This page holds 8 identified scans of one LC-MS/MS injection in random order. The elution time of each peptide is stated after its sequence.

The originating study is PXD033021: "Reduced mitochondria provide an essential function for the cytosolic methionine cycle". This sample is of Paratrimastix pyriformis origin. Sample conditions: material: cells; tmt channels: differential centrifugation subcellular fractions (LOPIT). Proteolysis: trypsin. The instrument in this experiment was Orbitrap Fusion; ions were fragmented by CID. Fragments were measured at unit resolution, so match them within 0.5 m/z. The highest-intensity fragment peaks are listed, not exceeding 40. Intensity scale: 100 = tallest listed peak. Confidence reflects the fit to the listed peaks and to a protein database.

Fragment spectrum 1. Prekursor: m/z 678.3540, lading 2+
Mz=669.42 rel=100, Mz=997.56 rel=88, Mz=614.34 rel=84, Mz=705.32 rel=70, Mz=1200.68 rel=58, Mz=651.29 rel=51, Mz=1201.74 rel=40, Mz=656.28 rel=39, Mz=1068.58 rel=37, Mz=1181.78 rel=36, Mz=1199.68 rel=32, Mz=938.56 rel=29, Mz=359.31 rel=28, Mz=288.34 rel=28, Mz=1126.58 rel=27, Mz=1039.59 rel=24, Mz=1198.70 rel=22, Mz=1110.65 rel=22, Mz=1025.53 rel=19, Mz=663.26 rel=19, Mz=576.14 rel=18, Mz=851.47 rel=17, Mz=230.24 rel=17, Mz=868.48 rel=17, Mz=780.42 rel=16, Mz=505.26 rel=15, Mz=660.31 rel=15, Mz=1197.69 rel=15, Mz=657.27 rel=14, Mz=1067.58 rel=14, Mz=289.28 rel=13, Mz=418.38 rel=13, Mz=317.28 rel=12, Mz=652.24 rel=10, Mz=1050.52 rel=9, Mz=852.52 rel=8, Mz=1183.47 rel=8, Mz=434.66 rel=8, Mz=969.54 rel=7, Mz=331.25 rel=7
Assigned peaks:
| m/z | ion |
|---|---|
| 359.31 | y3 |
| 651.29 | y5 |
| 780.42 | y6 |
| 851.47 | y7 |
| 938.56 | y8 |
| 1039.59 | y9 |
| 317.28 | b1 |
| 418.38 | b2 |
| 505.26 | b3 |
| 705.32 | b5 |
| 868.48 | b6 |
| 997.56 | b7 |
| 1110.65 | b8 |
| 1181.78 | b9 |
| 969.54 | a7 |
| 669.42 | precursor-H2O²⁺ |
| 652.24 | y5 isotope |
| 852.52 | y7 isotope |
Match: [+229.1629]-STSAEYEIAR
Estimated probability: 0.99
tR = 58.3 min

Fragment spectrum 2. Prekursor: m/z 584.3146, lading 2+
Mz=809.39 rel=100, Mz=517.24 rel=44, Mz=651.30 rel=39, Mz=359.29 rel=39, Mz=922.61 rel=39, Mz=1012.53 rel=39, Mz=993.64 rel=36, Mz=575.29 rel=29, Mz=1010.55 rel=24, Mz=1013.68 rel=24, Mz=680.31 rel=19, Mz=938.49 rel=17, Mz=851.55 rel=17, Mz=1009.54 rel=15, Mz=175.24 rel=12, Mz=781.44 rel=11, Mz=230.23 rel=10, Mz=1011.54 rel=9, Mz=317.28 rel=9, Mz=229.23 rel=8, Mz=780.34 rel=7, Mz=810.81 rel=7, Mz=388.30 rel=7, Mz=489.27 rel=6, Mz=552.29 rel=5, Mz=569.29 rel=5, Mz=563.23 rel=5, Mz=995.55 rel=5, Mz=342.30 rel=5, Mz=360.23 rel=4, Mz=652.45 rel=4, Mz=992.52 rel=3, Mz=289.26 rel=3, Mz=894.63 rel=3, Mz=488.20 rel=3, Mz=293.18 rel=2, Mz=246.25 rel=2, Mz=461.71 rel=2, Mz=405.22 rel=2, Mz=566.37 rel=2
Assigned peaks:
| m/z | ion |
|---|---|
| 175.24 | y1 |
| 246.25 | y2 |
| 359.29 | y3 |
| 488.20 | y4 |
| 651.30 | y5 |
| 780.34 | y6 |
| 851.55 | y7 |
| 317.28 | b1 |
| 388.30 | b2 |
| 517.24 | b3 |
| 680.31 | b4 |
| 809.39 | b5 |
| 922.61 | b6 |
| 993.64 | b7 |
| 229.23 | y2-NH3 |
| 342.30 | y3-NH3 |
| 289.26 | a1 |
| 489.27 | a3 |
| 781.44 | a5 |
| 894.63 | a6 |
| 575.29 | precursor-H2O²⁺ |
Match: [+229.1629]-SAEYEIAR
Estimated probability: 0.99
tR = 56.0 min

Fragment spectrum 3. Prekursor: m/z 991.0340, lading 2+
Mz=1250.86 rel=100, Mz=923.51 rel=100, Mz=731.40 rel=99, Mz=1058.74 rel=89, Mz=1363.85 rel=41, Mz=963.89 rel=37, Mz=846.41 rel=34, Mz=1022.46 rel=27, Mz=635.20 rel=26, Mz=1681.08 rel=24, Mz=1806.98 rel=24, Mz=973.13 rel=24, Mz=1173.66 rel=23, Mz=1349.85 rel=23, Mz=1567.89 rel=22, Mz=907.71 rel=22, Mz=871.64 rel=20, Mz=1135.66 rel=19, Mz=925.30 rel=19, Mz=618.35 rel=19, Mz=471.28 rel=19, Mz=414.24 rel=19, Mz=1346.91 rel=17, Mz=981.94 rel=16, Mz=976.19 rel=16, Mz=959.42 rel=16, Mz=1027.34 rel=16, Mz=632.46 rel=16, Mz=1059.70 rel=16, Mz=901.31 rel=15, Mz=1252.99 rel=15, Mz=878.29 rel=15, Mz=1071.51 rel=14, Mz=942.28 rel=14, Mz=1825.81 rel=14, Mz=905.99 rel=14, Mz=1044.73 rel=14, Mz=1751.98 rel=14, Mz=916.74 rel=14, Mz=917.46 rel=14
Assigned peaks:
| m/z | ion |
|---|---|
| 632.46 | y6 |
| 731.40 | y7 |
| 846.41 | y8 |
| 959.42 | y9 |
| 1058.74 | y10 |
| 1173.66 | y11 |
| 1363.85 | y12 |
| 1567.89 | y14 |
| 1681.08 | y15 |
| 414.24 | b2 |
| 471.28 | b3 |
| 618.35 | b4 |
| 923.51 | b6 |
| 1022.46 | b7 |
| 1135.66 | b8 |
| 1250.86 | b9 |
| 1349.85 | b10 |
| 1806.98 | b15 |
| 981.94 | precursor-H2O²⁺ |
| 1059.70 | y10 isotope |
Match: [+229.1629]-ALGFW[+3.9949]DVIDVSLAADR
Estimated probability: 0.90
tR = 163.3 min

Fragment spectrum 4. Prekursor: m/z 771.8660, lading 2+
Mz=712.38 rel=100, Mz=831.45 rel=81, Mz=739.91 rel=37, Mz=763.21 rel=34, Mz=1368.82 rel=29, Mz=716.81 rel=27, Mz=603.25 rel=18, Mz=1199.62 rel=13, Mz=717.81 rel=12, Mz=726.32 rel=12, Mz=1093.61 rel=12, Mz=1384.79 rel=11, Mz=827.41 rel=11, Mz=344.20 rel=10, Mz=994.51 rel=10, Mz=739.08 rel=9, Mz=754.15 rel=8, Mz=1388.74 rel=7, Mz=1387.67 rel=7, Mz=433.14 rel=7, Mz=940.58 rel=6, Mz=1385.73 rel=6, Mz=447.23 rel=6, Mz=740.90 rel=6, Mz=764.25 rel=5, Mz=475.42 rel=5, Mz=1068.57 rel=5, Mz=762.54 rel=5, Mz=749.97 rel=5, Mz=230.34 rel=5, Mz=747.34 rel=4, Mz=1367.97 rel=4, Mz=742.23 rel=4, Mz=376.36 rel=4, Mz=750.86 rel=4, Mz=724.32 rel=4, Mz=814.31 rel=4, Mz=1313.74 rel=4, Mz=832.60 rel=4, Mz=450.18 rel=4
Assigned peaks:
| m/z | ion |
|---|---|
| 450.18 | y3 |
| 712.38 | y5 |
| 827.41 | y6 |
| 940.58 | y7 |
| 1068.57 | y8 |
| 1199.62 | y9 |
| 344.20 | b1 |
| 475.42 | b2 |
| 603.25 | b3 |
| 831.45 | b5 |
| 994.51 | b6 |
| 1093.61 | b7 |
| 1368.82 | b9 |
| 433.14 | y3-NH3 |
| 814.31 | b5-NH3 |
| 447.23 | a2 |
| 763.21 | precursor-H2O²⁺ |
| 832.60 | b5 isotope |
Match: [+229.1629]-NMQIDYVC[+57.0215]DR
Estimated probability: 0.99
tR = 81.9 min

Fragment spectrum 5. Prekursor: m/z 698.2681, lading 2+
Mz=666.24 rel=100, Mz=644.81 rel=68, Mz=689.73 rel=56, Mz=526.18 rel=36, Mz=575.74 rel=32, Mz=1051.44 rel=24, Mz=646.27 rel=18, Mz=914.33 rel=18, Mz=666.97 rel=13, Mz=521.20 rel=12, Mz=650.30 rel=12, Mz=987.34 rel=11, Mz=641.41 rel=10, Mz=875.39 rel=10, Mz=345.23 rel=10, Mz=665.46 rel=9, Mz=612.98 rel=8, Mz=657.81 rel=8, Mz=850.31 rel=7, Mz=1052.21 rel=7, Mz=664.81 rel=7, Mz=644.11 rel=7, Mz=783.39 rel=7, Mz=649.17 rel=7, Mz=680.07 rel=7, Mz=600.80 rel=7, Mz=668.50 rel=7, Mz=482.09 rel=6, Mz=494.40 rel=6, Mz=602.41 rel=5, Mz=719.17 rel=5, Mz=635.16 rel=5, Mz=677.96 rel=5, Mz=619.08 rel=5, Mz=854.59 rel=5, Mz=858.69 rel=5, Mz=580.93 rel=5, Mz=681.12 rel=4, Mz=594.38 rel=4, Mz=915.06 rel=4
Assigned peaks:
| m/z | ion |
|---|---|
| 521.20 | y4 |
| 783.39 | y6 |
| 914.33 | y7 |
| 1051.44 | y8 |
| 526.18 | y8²⁺ |
| 575.74 | y9²⁺ |
| 641.41 | y10²⁺ |
| 345.23 | b3 |
| 875.39 | b7 |
| 987.34 | b8-NH3 |
| 689.73 | precursor-H2O²⁺ |
Match: NMVHMM[+15.9949]DEC[+57.0215]GR
Estimated probability: 0.90
Next best: NMVHM[+15.9949]MDEC[+57.0215]GR, probability 0.10
tR = 33.2 min

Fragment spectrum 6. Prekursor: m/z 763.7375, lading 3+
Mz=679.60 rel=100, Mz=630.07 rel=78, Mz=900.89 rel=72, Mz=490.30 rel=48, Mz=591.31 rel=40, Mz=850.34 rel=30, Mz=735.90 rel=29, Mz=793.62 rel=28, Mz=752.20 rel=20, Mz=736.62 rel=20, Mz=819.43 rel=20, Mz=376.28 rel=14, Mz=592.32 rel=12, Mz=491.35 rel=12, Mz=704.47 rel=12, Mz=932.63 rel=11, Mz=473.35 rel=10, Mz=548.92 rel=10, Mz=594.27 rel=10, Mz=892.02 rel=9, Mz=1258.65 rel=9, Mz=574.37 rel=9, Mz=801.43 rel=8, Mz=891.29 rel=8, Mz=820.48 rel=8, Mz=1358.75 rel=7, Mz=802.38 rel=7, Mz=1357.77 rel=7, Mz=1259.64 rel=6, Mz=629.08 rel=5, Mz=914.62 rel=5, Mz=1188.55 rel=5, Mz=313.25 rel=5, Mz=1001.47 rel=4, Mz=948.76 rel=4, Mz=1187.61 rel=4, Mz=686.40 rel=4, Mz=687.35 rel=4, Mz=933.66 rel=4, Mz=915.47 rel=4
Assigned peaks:
| m/z | ion |
|---|---|
| 376.28 | y1 |
| 490.30 | y2 |
| 591.31 | y3 |
| 704.47 | y4 |
| 819.43 | y5 |
| 932.63 | y6 |
| 1001.47 | b7 |
| 1187.61 | b8 |
| 594.27 | b8²⁺ |
| 1258.65 | b9 |
| 630.07 | b9²⁺ |
| 1357.77 | b10 |
| 679.60 | b10²⁺ |
| 735.90 | b11²⁺ |
| 793.62 | b12²⁺ |
| 850.34 | b13²⁺ |
| 900.89 | b14²⁺ |
| 473.35 | y2-NH3 |
| 574.37 | y3-NH3 |
| 686.40 | y4-H2O |
| 801.43 | y5-H2O |
| 914.62 | y6-H2O |
| 948.76 | b15-H2O²⁺ |
| 491.35 | y2 isotope |
| 592.32 | y3 isotope |
| 820.48 | y5 isotope |
| 933.66 | y6 isotope |
| 1259.64 | b9 isotope |
| 1358.75 | b10 isotope |
Match: [+229.1629]-GVNEPDC[+57.0215]WAVLDLTNK[+229.1629]
Estimated probability: 0.99
tR = 133.0 min

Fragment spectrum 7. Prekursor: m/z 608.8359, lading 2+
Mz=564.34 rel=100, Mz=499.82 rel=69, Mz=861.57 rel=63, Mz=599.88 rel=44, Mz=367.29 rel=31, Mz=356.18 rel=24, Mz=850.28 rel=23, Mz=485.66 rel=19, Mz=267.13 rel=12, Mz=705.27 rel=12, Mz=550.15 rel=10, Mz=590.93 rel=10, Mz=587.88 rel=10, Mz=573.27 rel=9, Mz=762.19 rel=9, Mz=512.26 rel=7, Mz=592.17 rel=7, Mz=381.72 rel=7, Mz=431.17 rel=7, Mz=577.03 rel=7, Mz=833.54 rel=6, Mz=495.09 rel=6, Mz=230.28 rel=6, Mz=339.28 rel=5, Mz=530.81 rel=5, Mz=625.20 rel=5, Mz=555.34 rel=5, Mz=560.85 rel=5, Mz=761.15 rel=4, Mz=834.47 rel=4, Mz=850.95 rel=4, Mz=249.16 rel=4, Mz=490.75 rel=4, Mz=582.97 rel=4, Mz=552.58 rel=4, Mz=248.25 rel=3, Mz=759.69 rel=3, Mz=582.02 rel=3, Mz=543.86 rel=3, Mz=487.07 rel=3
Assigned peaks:
| m/z | ion |
|---|---|
| 356.18 | y3 |
| 512.26 | y5 |
| 625.20 | y6 |
| 850.28 | y8 |
| 367.29 | b1 |
| 705.27 | b4 |
| 762.19 | b5 |
| 861.57 | b6 |
| 499.82 | b7²⁺ |
| 339.28 | a1 |
| 564.34 | a3 |
| 599.88 | precursor-H2O²⁺ |
Match: [+229.1629]-HPQLGVHEA
Estimated probability: 0.99
tR = 40.8 min

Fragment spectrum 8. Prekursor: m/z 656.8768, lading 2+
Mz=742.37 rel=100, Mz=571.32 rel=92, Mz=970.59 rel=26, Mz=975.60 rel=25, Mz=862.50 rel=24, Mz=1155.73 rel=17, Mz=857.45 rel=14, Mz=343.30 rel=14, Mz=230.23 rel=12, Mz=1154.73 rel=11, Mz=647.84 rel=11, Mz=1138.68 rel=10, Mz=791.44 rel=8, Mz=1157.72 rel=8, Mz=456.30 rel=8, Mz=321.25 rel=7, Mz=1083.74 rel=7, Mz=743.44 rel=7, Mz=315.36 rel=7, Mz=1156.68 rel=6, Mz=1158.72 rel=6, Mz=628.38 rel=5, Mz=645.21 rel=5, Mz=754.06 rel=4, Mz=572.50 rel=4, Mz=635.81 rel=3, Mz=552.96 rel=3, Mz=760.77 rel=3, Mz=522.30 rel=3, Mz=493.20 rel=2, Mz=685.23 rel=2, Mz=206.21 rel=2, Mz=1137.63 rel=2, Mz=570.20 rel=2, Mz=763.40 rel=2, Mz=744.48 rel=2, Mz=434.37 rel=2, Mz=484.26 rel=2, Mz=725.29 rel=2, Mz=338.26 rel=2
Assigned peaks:
| m/z | ion |
|---|---|
| 338.26 | y2 |
| 522.30 | y4 |
| 742.37 | y6 |
| 857.45 | y7 |
| 970.59 | y8 |
| 343.30 | b1 |
| 456.30 | b2 |
| 571.32 | b3 |
| 628.38 | b4 |
| 791.44 | b5 |
| 862.50 | b6 |
| 975.60 | b7 |
| 1138.68 | b8 |
| 321.25 | y2-NH3 |
| 315.36 | a1 |
| 647.84 | precursor-H2O²⁺ |
| 572.50 | b3 isotope |
| 743.44 | y6 isotope |
Match: [+229.1629]-LIDGYAIYR
Estimated probability: 0.99
tR = 105.9 min